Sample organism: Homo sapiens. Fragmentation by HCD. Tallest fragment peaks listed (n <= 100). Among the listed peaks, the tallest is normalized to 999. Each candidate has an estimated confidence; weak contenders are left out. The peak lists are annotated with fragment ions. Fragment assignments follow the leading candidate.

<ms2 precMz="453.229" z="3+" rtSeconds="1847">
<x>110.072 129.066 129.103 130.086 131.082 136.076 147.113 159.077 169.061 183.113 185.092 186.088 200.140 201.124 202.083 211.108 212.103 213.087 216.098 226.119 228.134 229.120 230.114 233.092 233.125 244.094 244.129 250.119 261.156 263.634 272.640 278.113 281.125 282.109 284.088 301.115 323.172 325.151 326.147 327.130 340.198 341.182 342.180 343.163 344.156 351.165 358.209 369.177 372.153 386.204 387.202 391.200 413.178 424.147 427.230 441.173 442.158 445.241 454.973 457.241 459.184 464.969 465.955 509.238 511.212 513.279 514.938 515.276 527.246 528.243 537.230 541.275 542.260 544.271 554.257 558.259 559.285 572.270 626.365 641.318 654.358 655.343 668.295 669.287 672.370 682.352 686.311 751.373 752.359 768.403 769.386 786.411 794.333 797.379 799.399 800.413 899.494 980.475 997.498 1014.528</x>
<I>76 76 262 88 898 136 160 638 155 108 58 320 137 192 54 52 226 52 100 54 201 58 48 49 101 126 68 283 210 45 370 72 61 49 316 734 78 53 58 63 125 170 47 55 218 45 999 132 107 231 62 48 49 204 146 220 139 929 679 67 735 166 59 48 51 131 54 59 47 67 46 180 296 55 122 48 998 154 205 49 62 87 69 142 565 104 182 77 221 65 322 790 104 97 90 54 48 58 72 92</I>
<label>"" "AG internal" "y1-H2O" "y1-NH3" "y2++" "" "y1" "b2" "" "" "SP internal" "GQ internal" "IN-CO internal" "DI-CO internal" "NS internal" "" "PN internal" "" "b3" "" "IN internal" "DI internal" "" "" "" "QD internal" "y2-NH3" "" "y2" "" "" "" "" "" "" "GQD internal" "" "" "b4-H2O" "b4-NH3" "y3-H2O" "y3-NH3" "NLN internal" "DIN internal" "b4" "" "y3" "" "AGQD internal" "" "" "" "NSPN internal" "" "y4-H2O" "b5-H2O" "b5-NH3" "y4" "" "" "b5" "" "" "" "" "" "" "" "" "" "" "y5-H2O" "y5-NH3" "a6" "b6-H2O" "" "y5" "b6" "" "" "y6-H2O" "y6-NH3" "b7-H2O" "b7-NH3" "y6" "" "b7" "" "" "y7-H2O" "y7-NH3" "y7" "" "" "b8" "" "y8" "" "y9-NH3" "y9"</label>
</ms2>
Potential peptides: {"SAGQDINLNSPNK": "99%"}
Modifications: none; Molecular formula: C55H92N18O22; Monoisotopic mass: 1356.6634 Da; Matched intensity: 71%; Protein: Tumor protein D54 (TPD52L2, O43399); Location: 3-15; Taxon: Homo sapiens; Residues whose order the peaks leave open: S1-A2